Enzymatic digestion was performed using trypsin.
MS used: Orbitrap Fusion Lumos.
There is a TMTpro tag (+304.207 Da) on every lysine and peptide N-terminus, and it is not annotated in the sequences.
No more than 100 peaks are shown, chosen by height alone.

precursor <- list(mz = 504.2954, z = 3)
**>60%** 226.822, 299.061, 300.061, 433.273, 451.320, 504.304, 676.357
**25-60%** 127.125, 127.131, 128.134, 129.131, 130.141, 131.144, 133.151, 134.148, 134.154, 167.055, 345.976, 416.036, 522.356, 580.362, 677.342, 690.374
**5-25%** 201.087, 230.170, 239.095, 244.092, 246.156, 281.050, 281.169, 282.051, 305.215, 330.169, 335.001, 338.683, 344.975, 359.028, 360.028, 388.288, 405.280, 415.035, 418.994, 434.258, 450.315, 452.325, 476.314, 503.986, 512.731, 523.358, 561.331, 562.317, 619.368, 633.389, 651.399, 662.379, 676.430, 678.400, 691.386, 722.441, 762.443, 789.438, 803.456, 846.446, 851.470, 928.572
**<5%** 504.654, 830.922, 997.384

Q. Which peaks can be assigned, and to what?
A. 127.125 [reporter ion], 127.131 [reporter ion], 128.134 [reporter ion], 129.131 [reporter ion], 130.141 [reporter ion], 131.144 [reporter ion], 133.151 [reporter ion], 134.148 [reporter ion], 134.154 [reporter ion], 305.215 [tag ion], 405.280 [a1], 433.273 [b1], 451.320 [y1], 452.325 [y1 M+1], 522.356 [y2], 523.358 [y2 M+1], 561.331 [b2], 633.389 [y3-H2O], 651.399 [y3], 676.357 [b3], 722.441 [y4], 789.438 [b4]

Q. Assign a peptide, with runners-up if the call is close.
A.
* QQDLAEAK (confidence 0.99)

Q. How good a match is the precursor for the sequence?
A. Theoretical m/z = 504.2955, thus error = -0.3 ppm.

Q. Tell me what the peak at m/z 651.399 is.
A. Ion y3 is the peak at m/z 651.399: the last 3 residues (EAK), charge 1+.

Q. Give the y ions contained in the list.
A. y1, y2, y3 and y4.

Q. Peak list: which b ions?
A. b1, b2, b3 and b4.